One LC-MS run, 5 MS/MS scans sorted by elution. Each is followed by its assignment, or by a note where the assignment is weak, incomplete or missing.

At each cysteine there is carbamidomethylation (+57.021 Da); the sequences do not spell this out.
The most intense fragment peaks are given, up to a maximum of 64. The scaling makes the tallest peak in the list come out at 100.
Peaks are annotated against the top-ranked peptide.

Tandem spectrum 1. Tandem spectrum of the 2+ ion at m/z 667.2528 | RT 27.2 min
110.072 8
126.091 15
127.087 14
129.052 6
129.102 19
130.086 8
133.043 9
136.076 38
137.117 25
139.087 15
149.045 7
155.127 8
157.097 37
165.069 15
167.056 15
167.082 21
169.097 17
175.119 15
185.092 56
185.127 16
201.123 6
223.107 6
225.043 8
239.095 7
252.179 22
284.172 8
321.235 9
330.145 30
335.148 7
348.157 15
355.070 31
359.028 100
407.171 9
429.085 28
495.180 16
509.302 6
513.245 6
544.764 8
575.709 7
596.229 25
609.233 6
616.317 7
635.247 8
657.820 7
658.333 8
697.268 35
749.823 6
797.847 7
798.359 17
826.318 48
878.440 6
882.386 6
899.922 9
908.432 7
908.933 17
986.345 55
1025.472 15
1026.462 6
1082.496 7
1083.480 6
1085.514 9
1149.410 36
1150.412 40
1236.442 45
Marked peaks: 175.119 [y(1)+], 335.148 [y(2)+], 495.180 [y(3)+], 596.229 [y(4)+], 697.268 [y(5)+], 826.318 [y(6)+], 986.345 [y(7)+], 1149.410 [y(8)+], 1236.442 [y(9)+], 185.092 [b(2)+], 348.157 [b(3)+], 167.082 [b(2)-H2O+], 330.145 [b(3)-H2O+], 157.097 [a(2)+], 133.043 [imm(C(cam))], 136.076 [imm(Y)], 1150.412 [y(8)+ M+1]
Top hit: PSYCQ[+0.9840]TTCCR [99%]
Precursor mass error: +1.0 ppm; Source protein: Keratin-associated protein 4-4 (KRTAP4-4, Q9BYR3); Protein positions: 23-32; Residues the ladder does not order: none

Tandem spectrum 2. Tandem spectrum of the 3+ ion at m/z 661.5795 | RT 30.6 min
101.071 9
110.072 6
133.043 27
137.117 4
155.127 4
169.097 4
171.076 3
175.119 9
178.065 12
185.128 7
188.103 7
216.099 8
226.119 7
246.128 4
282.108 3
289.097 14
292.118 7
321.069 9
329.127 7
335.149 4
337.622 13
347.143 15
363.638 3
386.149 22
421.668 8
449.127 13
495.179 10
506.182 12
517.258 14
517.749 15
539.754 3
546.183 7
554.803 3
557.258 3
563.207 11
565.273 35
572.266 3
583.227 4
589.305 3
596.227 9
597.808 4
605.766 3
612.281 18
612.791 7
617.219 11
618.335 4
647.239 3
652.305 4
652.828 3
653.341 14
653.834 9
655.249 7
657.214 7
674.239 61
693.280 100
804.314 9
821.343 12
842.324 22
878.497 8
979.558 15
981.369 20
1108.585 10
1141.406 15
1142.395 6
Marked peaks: 175.119 [y(1)+], 335.149 [y(2)+], 495.179 [y(3)+], 596.227 [y(4)+], 693.280 [y(5)+], 347.143 [y(5)++], 821.343 [y(6)+], 981.369 [y(7)+], 1141.406 [y(8)+], 655.249 [y(10)++], 226.119 [b(2)+], 386.149 [b(3)+], 546.183 [b(4)+], 674.239 [b(5)+], 842.324 [b(7)+], 804.314 [y(6)-NH3+], 657.214 [b(5)-NH3+], 169.097 [internal PA], 289.097 [internal QC], 321.069 [internal CC], 329.127 [internal PAC], 449.127 [internal QCC], 617.219 [internal PACCQ], 101.071 [imm(Q)], 133.043 [imm(C(cam))]
Top hit: PQCCQPACCQPTCCR [99%]
Precursor mass error: +1.2 ppm; Source protein: Keratin-associated protein 4-9 (KRTAP4-9, Q9BYQ8); Protein positions: 92-106; Residues the ladder does not order: P1-Q2, P6-A7

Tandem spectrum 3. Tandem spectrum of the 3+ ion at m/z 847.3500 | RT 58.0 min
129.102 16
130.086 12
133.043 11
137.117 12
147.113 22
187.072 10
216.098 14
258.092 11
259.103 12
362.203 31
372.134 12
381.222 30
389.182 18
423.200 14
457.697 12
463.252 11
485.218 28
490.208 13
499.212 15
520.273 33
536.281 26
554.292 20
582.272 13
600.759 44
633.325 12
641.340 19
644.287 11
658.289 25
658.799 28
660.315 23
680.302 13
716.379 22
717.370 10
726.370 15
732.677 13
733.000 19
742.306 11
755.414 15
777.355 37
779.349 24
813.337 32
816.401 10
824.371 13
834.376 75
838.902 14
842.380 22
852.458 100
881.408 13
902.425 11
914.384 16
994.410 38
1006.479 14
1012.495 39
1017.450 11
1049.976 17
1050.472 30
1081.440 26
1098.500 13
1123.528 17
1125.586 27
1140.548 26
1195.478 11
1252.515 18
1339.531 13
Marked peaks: 147.113 [y(1)+], 362.203 [y(3)+], 463.252 [y(4)+], 520.273 [y(5)+], 680.302 [y(6)+], 777.355 [y(7)+], 389.182 [y(7)++], 834.376 [y(8)+], 994.410 [y(9)+], 1081.440 [y(10)+], 1195.478 [y(11)+], 1252.515 [y(12)+], 1339.531 [y(13)+], 485.218 [b(4)+], 582.272 [b(5)+], 742.306 [b(6)+], 813.337 [b(7)+], 914.384 [b(8)+], 129.102 [y(1)-H2O+], 130.086 [y(1)-NH3+], 216.098 [internal ASG], 259.103 [internal SGN], 372.134 [internal PCN], 133.043 [imm(C(cam))]
Top hit: LPCNPCATTNASGNSCGPCGTSQK with an M+1 precursor [70%]; or LPCNPCATTN[+0.9840]ASGNSCGPCGTSQK [20%]
The 1 Da shift has two readings: isotope or deamidation.
Source protein: Keratin, type I cuticular Ha4 (KRT34, O76011); Protein positions: 367-390

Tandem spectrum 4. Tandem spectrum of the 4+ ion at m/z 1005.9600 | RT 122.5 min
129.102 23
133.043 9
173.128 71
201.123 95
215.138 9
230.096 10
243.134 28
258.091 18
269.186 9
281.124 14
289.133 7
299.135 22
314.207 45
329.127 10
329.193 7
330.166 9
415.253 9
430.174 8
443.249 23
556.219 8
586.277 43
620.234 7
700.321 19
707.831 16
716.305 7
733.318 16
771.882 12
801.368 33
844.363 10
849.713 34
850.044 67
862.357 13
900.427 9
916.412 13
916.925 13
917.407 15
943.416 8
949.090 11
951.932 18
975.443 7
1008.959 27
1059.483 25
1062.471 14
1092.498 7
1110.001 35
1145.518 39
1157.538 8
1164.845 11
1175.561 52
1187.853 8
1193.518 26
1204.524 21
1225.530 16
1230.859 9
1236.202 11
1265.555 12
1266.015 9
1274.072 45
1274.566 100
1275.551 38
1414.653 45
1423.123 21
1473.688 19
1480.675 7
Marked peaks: 329.193 [y(3)+], 586.277 [y(5)+], 700.321 [y(6)+], 801.368 [y(7)+], 900.427 [y(8)+], 1204.524 [y(11)+], 1414.653 [y(13)+], 707.831 [y(13)++], 771.882 [y(14)++], 916.412 [y(16)++], 1008.959 [y(18)++], 1110.001 [y(20)++], 1145.518 [y(21)++], 1225.530 [y(22)++], 1274.072 [y(23)++], 849.713 [y(23)+++], 1423.123 [y(26)++], 949.090 [y(26)+++], 1236.202 [y(33)+++], 201.123 [b(2)+], 314.207 [b(3)+], 443.249 [b(4)+], 1062.471 [b(9)+], 1175.561 [b(10)+], 1473.688 [b(13)+], 951.932 [b(17)++], 1059.483 [b(19)++], 1480.675 [b(27)++], 1265.555 [y(23)-NH3++], 1157.538 [b(10)-H2O+], 943.416 [b(17)-NH3++], 173.128 [a(2)+], 415.253 [a(4)+], 215.138 [internal LE-CO], 230.096 [internal PC-CO], 243.134 [internal LE], 258.091 [internal PC], 281.124 [internal PSN-H2O], 289.133 [internal CK], 299.135 [internal PSN], 329.127 [internal PCA], 330.166 [internal LES], 430.174 [internal PCAT], 556.219 [internal PSNPC], 133.043 [imm(C(cam))], 850.044 [y(23)+++ M+1], 1274.566 [y(23)++ M+1]
Top hit: SLLESEDCKLPSNPCATTNACEKPIGSCVTNPCGPR with an M+1 precursor [90%]
Source protein: Keratin, type I cuticular Ha3-II (KRT33B, Q14525); Protein positions: 358-393; Residues the ladder does not order: S1-L2, S5-K9, P11-N13, C21-E22, P24-I25, G26-S27, P32-C33, G34-R36

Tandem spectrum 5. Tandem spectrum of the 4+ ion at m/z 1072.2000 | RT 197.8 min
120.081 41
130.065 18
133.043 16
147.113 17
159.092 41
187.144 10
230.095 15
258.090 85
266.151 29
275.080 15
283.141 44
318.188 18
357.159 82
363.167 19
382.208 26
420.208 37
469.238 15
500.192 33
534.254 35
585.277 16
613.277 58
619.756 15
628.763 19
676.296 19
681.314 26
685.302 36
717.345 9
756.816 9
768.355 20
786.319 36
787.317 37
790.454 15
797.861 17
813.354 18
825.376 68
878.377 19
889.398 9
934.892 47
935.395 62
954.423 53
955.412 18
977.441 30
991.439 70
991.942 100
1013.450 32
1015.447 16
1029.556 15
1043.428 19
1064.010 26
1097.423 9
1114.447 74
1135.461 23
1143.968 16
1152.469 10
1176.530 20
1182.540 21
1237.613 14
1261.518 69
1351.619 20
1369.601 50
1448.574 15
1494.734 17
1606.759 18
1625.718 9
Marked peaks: 147.113 [y(1)+], 420.208 [y(4)+], 534.254 [y(5)+], 681.314 [y(6)+], 768.355 [y(7)+], 825.376 [y(8)+], 954.423 [y(9)+], 1114.447 [y(10)+], 1261.518 [y(11)+], 258.090 [b(2)+], 357.159 [b(3)+], 935.395 [b(8)+], 628.763 [b(11)++], 1369.601 [b(12)+], 685.302 [b(12)++], 797.861 [b(15)++], 934.892 [b(17)++], 991.439 [b(18)++], 1182.540 [b(22)++], 1097.423 [y(10)-NH3+], 1143.968 [y(20)-H2O++], 619.756 [b(11)-H2O++], 676.296 [b(12)-H2O++], 230.095 [a(2)+], 275.080 [internal CN], 500.192 [internal PGACN], 613.277 [internal PGACNI], 120.081 [imm(F)], 133.043 [imm(C(cam))], 159.092 [imm(W)], 991.942 [b(18)++ M+1]
Top hit: PCVPPSCHGYTLPGACNIPAN[+0.9840]VSNCNWFCEGSFNGSEK [45%]; or PCVPPSCHGYTLPGACNIPANVSN[+0.9840]CNWFCEGSFNGSEK [20%]; or PCVPPSCHGYTLPGACNIPANVSNCN[+0.9840]WFCEGSFNGSEK [15%]; or PCVPPSCHGYTLPGACNIPANVSNCNWFCEGSFNGSEK with an M+1 precursor [10%]

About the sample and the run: Source species: Homo sapiens. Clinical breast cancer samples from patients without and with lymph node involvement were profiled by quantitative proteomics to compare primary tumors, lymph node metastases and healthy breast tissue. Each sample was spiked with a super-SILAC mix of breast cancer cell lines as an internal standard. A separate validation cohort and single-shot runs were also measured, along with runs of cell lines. The enzyme used for digestion was trypsin. Fragmentation technique: HCD.